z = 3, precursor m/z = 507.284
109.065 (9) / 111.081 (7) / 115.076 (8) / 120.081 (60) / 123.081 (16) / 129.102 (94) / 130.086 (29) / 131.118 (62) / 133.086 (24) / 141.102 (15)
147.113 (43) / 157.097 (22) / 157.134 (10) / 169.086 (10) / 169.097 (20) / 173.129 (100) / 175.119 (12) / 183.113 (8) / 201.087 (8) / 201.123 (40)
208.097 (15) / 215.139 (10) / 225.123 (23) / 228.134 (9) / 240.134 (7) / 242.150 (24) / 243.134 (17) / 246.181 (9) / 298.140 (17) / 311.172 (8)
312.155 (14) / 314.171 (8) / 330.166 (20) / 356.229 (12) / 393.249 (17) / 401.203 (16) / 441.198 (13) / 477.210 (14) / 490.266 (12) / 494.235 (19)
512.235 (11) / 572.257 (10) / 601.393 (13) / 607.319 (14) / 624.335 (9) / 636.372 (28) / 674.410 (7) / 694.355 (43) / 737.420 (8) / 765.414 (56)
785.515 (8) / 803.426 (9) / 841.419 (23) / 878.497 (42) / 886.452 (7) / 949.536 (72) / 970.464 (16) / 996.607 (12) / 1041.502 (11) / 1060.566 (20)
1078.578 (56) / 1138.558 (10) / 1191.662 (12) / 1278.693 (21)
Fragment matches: 147.113 = y1 +K, 246.181 = y2 +V, 393.249 = y3 +F, 636.372 = y5 +KD, 765.414 = y6 +E, 878.497 = y7 +I, 949.536 = y8 +A, 1078.578 = y9 +E, 1191.662 = y10 +L, 1278.693 = y11 +S, 242.150 = b2 +LQ, 129.102 = y1-H2O, 130.086 = y1-NH3, 490.266 = y4-H2O, 1060.566 = y9-H2O, 225.123 = b2-NH3, 311.172 = b3-H2O, 312.155 = b3-NH3, 624.335 = b6-H2O, 737.420 = b7-H2O, 173.129 = int SL-CO, 183.113 = int SL-H2O, 201.087 = int EA, 201.123 = int SL, 215.139 = int LE-CO, 243.134 = int LE, 314.171 = int LEA, 330.166 = int SLE, 401.203 = int SLEA, 120.081 = imm(F)
Putative IDs:
1. LQSLEAIEKDFVK, confident
Molecular formula: C69H114N16O22
Calculated mass: 1518.8294 Da
Matched intensity: 63%
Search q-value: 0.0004
Protein match: Filamin A-interacting protein 1-like (Filip1l, Q6P6L0)
Protein positions: 590-602
Taxon: Mus musculus

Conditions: Species listed for the study: Homo sapiens and Mus musculus. Conditions of this sample: strain: C2 myotubes; material: myotube lysate pull-down eluate (gel band). The digestion used trypsin. Analysis was carried out on Q Exactive. The peak lists were processed by MaxQuant, which moves fragments of known charge to their 1+ m/z.